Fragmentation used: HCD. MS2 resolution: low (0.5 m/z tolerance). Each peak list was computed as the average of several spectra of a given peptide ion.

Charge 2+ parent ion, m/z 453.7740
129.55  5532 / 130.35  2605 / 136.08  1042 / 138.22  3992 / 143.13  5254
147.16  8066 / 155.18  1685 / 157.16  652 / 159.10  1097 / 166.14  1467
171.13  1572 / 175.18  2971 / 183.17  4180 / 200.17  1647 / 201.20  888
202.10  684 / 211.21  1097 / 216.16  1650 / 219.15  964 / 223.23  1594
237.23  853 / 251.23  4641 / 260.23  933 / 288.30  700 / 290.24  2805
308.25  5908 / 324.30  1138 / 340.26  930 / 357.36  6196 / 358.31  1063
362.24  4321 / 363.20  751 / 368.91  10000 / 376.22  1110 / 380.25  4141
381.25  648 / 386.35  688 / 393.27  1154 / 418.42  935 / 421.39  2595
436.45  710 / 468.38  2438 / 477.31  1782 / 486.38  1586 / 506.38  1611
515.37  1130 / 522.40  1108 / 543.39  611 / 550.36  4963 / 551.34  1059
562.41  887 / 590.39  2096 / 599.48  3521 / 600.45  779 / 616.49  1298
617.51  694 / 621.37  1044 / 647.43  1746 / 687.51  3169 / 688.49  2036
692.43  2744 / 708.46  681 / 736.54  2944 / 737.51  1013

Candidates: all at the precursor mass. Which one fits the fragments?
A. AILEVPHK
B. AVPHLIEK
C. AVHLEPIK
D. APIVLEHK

AVHLEPIK, option C. Count the b and y ions that match: 4 for A, 7 for B, 16 for C and 4 for D.

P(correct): 99%
Annotation: 147.16 y1; 260.23 y2; 357.36 y3; 486.38 y4; 599.48 y5; 736.54 y6; 368.91 y6 2+; 418.42 y7 2+; 171.13 b2; 308.25 b3; 421.39 b4; 550.36 b5; 647.43 b6; 340.26 y3-NH3; 468.38 y4-H2O; 290.24 b3-H2O; 143.13 a2; 522.40 a5; 358.31 y3 13C; 551.34 b5 13C; 600.45 y5 13C; 737.51 y6 13C